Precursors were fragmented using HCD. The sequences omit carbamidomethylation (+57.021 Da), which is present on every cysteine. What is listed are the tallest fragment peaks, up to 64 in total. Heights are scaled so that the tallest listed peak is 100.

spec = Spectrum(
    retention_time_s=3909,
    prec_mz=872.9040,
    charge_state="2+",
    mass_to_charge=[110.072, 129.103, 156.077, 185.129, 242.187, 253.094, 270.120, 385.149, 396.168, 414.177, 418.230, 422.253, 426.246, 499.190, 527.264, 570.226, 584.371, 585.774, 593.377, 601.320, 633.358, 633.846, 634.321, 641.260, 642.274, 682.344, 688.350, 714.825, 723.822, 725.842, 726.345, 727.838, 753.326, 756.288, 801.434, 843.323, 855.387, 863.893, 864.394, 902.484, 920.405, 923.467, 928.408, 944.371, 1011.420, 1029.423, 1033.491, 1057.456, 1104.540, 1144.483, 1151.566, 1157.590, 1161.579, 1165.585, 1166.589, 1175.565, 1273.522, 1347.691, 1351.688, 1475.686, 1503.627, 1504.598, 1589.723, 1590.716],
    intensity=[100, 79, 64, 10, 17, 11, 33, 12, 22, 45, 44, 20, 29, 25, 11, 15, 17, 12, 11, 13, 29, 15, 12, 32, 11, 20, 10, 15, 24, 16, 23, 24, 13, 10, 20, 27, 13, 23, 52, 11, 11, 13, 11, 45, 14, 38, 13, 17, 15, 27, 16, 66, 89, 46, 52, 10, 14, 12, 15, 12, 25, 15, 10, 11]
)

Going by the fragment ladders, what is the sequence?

Precursor m/z = 872.9040, charge = 2+, neutral mass = 1743.793 Da.

Reading the y ions from the C-terminus, with water plus a proton (19.018) as the start:
y1 156.077: +137.059 = H
y2 270.120: +114.043 = N
y3 385.149: +115.029 = D
y4 499.190: +114.041 = N
y5 570.226: +71.036 = A
y6 641.260: +71.034 = A
y7 756.288: +115.028 = D
y8 843.323: +87.035 = S
y9 944.371: +101.048 = T
y10 1057.456: +113.085 = L/I
y11 1144.483: +87.027 = S
y12 1273.522: +129.039 = E
y14 1503.627: +230.105 = tentatively E + T, or M + V, order unknown
The whole peptide (MH+) lies 241.17 above the last y ion, matching tentatively K + L/I, order unknown

b series | from N-terminus | start H+ (1.007):
b2 242.187: +241.180 = tentatively K + L/I, order unknown
b(n) 601.320: +359.133 = residues not identified by this step
b(n) 688.350: +87.030 = S
b(n) 801.434: +113.084 = L/I
b(n) 902.484: +101.050 = T
b(n) 1104.540: +202.056 = tentatively D + S, order unknown
b(n) 1175.565: +71.025 = A
b(n) 1475.686: +300.121 = tentatively H + Y, or N + W, order unknown
b(n) 1589.723: +114.037 = N
From: last b ion; to: whole peptide (MH+ - H2O); difference: 137.07 = H

Sequence with mass gaps: [241.180 Da][230.105 Da]ESLTSDAANDNH. Read L as L or I.

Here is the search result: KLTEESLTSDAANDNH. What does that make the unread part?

241.180 = KL (calculated 241.179)
230.105 = TE (calculated 230.090)
Its calculated mass is 1743.791 Da, and the precursor gives 1743.793.

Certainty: secure
Fragment ions:
| m/z | ion |
|---|---|
| 110.072 | H immonium |
| 156.077 | y1 |
| 242.187 | b2 |
| 253.094 | y2-NH3 |
| 270.120 | y2 |
| 385.149 | y3 |
| 499.190 | y4 |
| 570.226 | y5 |
| 601.320 | b5 |
| 641.260 | y6 |
| 688.350 | b6 |
| 756.288 | y7 |
| 801.434 | b7 |
| 843.323 | y8 |
| 863.893 | parent-H2O 2+ |
| 864.394 | parent-NH3 2+ |
| 902.484 | b8 |
| 944.371 | y9 |
| 1057.456 | y10 |
| 1104.540 | b10 |
| 1144.483 | y11 |
| 1175.565 | b11 |
| 1273.522 | y12 |
| 1475.686 | b14 |
| 1503.627 | y14 |
| 1589.723 | b15 |
| 1590.716 | b15 M+1 |